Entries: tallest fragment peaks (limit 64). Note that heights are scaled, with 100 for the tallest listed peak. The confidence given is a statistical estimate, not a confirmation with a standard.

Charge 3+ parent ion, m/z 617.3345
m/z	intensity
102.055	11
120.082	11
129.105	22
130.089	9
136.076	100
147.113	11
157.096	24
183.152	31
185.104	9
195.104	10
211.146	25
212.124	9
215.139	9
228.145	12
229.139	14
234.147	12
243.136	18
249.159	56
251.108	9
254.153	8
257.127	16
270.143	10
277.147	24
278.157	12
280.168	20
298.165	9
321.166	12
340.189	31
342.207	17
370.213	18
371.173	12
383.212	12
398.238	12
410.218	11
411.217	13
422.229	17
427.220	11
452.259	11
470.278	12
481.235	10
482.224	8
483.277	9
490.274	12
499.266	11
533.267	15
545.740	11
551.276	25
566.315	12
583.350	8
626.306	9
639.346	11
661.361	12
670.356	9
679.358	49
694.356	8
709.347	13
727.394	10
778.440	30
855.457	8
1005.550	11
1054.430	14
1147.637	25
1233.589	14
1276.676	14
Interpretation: IYSPLEAANLVKETSSK
Reliability: very high
Mods: none
Calculated mass: 1848.9833 Da
Precursor error: -0.9 ppm
Cleavages seen: 9 of 16
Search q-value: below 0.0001
Taxon: Corynebacterium glutamicum
Precursor neutral mass: 1848.982 Da
Order not fixed by the main ion series: I1-L5, N9-L10, T14-S15
Fragment matches:
102.055	11	imm E
120.082	11	unassigned
129.105	22	y1-H2O
130.089	9	y1-NH3
136.076	100	imm Y
147.113	11	y1
157.096	24	unassigned
183.152	31	unassigned
185.104	9	unassigned
195.104	10	unassigned
211.146	25	unassigned
212.124	9	unassigned
215.139	9	unassigned
228.145	12	unassigned
229.139	14	unassigned
234.147	12	y2
243.136	18	unassigned
249.159	56	a2
251.108	9	unassigned
254.153	8	unassigned
257.127	16	int AAN
270.143	10	unassigned
277.147	24	unassigned
278.157	12	unassigned
280.168	20	unassigned
298.165	9	unassigned
321.166	12	unassigned
340.189	31	y6++
342.207	17	unassigned
370.213	18	int AANL
371.173	12	unassigned
383.212	12	unassigned
398.238	12	unassigned
410.218	11	unassigned
411.217	13	unassigned
422.229	17	y4
427.220	11	int SPLE
452.259	11	unassigned
470.278	12	unassigned
481.235	10	unassigned
482.224	8	unassigned
483.277	9	unassigned
490.274	12	unassigned
499.266	11	unassigned
533.267	15	y5-H2O
545.740	11	unassigned
551.276	25	y5
566.315	12	unassigned
583.350	8	unassigned
626.306	9	unassigned
639.346	11	unassigned
661.361	12	y6-H2O
670.356	9	unassigned
679.358	49	y6
694.356	8	unassigned
709.347	13	unassigned
727.394	10	unassigned
778.440	30	y7
855.457	8	unassigned
1005.550	11	y9
1054.430	14	unassigned
1147.637	25	y11
1233.589	14	unassigned
1276.676	14	y12

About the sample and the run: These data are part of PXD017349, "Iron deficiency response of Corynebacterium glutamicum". The origin of the sample is Corynebacterium glutamicum ATCC 13032. Sample details: strain: ATCC 13032; genotype: wild type; material: cells; medium: glucose minimal medium; time: late exponential phase; treatment: regular iron; dose: 36 µM iron. For digestion, trypsin was used. Mass spectrometer used: TripleTOF 6600.